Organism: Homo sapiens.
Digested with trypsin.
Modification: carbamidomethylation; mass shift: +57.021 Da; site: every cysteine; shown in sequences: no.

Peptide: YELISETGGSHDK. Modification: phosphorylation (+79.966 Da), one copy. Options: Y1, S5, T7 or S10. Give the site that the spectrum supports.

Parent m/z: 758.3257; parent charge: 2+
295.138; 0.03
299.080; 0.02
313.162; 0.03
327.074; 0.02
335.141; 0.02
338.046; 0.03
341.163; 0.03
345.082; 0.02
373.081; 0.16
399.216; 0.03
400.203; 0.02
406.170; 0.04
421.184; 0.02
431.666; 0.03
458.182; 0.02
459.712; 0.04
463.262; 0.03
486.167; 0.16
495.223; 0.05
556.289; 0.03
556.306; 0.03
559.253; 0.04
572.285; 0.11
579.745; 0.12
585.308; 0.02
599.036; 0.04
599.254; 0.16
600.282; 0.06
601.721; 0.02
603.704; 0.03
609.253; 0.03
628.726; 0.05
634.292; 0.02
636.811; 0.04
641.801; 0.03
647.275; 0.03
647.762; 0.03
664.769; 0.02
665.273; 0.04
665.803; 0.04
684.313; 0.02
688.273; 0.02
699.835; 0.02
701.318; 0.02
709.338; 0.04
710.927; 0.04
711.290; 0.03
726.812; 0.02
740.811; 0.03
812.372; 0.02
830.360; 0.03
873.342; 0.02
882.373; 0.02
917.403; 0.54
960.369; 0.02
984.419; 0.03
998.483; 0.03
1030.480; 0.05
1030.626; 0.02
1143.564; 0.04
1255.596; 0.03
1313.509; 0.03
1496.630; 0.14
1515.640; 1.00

Position of the modification: Y1. Written out: Y[Phospho]ELISETGGSHDK. A modification at Y1 accounts for b2+ at 373.081, b3+ at 486.167 and y9+ at 917.403, whereas one at S5 does not. What is seen for b2+ at 373.081, b3+ at 486.167 and y9+ at 917.403 fits Y1 and does not fit T7. Localization to Y1 is in line with b2+ at 373.081, b3+ at 486.167 and y9+ at 917.403; localization to S10 is not.

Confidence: 99%
Peaks accounted for: 345.082 -> a2+, 373.081 -> b2+, 486.167 -> b3+, 572.285 -> y11++, 599.254 -> b4+, 600.282 -> y6+, 636.811 -> y12++, 701.318 -> y7+, 709.338 -> precursor-H3PO4++, 830.360 -> y8+, 917.403 -> y9+, 1030.480 -> y10+, 1143.564 -> y11+, 1255.596 -> y12-NH3+, 1515.640 -> precursor+